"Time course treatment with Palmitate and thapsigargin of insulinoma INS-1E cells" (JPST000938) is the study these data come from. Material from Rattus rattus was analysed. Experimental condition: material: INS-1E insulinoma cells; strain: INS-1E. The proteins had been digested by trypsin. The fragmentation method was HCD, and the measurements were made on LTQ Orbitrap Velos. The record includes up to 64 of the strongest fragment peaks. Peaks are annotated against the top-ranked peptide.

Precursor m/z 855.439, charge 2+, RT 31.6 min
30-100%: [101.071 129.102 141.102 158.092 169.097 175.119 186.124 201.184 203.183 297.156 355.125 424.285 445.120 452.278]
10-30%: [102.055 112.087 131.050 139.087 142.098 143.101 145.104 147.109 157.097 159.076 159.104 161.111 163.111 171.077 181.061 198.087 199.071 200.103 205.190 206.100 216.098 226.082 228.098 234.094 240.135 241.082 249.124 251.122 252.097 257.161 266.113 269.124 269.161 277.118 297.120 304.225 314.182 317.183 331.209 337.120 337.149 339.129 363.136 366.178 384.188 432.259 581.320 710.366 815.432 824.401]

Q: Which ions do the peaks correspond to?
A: {"101.071": "Imm-Q", "102.055": "Imm-E", "112.087": "Imm-R-NH3", "158.092": "y1-NH3", "175.119": "y1", "240.135": "internal APA", "257.161": "y2-NH3", "297.156": "internal PAQ", "314.182": "y3-NH3", "331.209": "y3", "384.188": "internal PAQS", "424.285": "a1", "432.259": "y4", "452.278": "b1", "581.320": "b2", "710.366": "b3", "815.432": "y8", "824.401": "b4"}

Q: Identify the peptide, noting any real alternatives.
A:
#1 [iTRAQ8plex]-FEENAPAQSTGVR, confident

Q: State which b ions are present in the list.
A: b1, b2, b3 and b4.

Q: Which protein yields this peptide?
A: F-actin monooxygenase (Mical3, A0A8I6A4K7, Rattus norvegicus), residues 733 to 745.

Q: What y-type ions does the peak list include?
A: y1, y3, y4 and y8.

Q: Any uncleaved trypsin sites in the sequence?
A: No missed sites.